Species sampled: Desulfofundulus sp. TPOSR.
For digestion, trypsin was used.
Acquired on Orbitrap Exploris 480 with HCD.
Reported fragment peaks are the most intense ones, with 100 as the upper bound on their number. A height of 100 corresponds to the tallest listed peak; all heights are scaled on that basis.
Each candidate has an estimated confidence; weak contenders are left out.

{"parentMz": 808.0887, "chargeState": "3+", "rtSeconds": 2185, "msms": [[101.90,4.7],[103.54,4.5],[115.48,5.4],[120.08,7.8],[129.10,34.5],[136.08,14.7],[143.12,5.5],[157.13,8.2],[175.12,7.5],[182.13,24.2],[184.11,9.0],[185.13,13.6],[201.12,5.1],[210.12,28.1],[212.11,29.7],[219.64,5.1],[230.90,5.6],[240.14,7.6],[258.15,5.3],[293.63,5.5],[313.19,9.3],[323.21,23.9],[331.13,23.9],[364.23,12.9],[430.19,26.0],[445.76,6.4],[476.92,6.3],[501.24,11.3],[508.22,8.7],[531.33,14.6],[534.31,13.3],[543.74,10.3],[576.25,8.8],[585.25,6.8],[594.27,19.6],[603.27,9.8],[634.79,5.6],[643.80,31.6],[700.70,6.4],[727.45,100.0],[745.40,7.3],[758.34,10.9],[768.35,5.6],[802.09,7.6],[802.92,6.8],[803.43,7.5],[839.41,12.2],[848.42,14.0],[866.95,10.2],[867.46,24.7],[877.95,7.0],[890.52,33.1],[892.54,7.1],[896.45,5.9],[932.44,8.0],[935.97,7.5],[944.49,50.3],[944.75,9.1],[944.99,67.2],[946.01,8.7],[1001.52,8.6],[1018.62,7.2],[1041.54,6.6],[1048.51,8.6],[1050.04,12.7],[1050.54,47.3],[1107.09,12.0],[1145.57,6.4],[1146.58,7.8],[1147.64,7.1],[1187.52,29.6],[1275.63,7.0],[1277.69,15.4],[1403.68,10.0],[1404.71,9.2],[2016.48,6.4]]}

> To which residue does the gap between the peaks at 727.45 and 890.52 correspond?
The spacing comes out at 163.07. That corresponds to tyrosine (Y), residue mass 163.06.

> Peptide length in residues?
Number of residues: 21.

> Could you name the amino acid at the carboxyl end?
It is arginine (R).

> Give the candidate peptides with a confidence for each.
[-17.0265]-QVLPNPWDNVEEKYPVGSIVR (prob. 99%)

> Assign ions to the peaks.
y1 +R 175.12
y5 531.33
y7 +PV 727.45
y7(2+) 364.23
y8 +Y 890.52
y8(2+) 445.76
y9 +K 1018.62
y10 +E 1147.64
y13(2+) +NVE 745.40
y14(2+) +D 802.92
y16(2+) +PW 944.49
y17(2+) +N 1001.52
y18(2+) +P 1050.04
b10 1146.58
b11 +E 1275.63
b14(2+) +EKY 848.42
y16-NH3(2+) 935.97
y18-NH3(2+) 1041.54
b14-H2O(2+) 839.41
precursor-H2O(3+) 802.09
GSI-H2O internal 240.14
GSI internal 258.15
immonium Y 136.08
y14(2+) M+1 803.43
y16(2+) M+1 944.99

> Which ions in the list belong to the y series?
y1, y5, y7, y8, y9, y10, y13, y14, y16, y17 and y18.

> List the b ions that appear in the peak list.
b10, b11 and b14.

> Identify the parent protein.
4-hydroxy-3-methylbut-2-enyl diphosphate reductase (ispH, A0A1M6HHQ0, Desulfofundulus thermosubterraneus), residues 587 to 607.